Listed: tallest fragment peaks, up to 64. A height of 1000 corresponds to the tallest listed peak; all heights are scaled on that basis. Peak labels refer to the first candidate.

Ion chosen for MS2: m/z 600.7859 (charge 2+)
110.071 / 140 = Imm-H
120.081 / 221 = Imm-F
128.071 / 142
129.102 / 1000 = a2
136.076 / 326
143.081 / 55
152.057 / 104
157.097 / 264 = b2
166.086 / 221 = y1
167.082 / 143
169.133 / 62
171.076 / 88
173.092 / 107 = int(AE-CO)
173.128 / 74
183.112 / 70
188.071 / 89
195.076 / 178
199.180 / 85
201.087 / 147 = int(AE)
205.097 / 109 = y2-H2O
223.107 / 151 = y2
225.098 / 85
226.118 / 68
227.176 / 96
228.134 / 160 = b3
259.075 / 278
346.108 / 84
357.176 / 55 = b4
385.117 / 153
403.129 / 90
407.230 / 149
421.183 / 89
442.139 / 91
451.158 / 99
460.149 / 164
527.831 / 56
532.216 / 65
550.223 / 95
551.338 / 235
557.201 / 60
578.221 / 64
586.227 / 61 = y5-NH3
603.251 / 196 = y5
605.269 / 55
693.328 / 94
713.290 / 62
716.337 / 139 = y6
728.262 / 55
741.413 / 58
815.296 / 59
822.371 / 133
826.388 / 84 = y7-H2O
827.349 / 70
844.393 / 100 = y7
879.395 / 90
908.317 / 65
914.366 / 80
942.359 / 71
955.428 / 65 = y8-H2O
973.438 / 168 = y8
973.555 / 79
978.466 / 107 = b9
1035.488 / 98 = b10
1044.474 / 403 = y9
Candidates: {"GVAEQLHNEGF": "99%"}
PTMs: none; Theoretical neutral mass: 1199.5571 Da; Precursor mass error: +0.1 ppm; Backbone bonds with an ion: 7 of 10; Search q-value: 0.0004; Source protein: Carbamoyl-phosphate synthase [ammonia], mitochondrial (CPS1, P31327); Protein's organism: Homo sapiens; Order not fixed by the main ion series: G1-V2, H7-E9

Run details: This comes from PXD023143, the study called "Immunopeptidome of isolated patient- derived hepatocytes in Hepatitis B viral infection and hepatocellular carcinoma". The sample comes from Homo sapiens. The sample: extract: HLA-I bound peptides (immunoprecipitation). Peptides analyzed as is, no protease digest. Instrument used: Orbitrap Fusion Lumos. Fragmentation used: HCD.